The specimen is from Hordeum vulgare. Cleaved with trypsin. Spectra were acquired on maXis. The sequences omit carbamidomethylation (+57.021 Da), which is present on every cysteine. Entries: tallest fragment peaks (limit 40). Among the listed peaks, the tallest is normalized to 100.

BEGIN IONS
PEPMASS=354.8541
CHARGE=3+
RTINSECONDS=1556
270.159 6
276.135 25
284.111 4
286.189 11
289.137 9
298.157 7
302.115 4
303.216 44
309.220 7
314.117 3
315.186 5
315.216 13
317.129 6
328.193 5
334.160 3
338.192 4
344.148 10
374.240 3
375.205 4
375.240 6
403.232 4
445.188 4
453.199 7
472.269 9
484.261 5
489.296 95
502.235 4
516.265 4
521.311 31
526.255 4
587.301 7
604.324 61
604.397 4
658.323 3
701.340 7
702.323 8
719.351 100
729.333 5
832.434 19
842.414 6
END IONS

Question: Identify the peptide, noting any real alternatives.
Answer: MVLDDWKR
Assignment confidence: 99%

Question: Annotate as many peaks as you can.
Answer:
286.19	y(2)-NH3
302.12	internal DW
303.22	y(2)
315.19	internal WK
344.15	internal LDD
472.27	y(3)-NH3
489.30	y(3)
587.30	y(4)-NH3
604.32	y(4)
701.34	y(5)-H2O
702.32	y(5)-NH3
719.35	y(5)
832.43	y(6)

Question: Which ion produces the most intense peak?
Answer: m/z 719.351: y(5), the last 5 residues (DDWKR), charge 1+.

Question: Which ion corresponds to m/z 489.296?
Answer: Peak at m/z 489.296, assigned y(3): the last 3 residues (WKR), charge 1+.

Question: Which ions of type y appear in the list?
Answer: y2, y3, y4, y5 and y6.